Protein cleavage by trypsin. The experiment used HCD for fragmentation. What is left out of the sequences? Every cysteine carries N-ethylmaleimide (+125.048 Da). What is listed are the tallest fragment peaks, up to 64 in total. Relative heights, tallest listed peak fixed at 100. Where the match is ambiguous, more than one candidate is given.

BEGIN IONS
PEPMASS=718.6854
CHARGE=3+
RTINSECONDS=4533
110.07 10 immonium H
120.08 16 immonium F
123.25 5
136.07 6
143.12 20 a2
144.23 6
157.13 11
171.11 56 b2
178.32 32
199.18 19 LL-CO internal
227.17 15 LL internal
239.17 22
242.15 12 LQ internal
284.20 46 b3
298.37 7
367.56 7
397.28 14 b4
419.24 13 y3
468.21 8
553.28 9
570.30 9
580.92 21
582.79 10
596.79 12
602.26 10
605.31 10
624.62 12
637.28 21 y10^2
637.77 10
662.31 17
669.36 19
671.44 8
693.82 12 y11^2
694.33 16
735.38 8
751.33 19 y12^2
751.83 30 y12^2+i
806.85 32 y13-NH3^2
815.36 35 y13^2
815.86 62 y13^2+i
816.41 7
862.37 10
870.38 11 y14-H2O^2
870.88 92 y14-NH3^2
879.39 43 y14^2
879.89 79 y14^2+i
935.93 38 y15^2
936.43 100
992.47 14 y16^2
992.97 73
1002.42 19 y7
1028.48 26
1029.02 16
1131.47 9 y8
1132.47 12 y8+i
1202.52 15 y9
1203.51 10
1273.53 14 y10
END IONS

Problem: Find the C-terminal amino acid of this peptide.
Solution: Arginine, symbol R.

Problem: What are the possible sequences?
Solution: VALLQQDLAAEHCSMPFR
ID confidence: 99%

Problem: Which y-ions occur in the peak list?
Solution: y3, y7, y8, y9, y10, y11, y12, y13, y14, y15 and y16.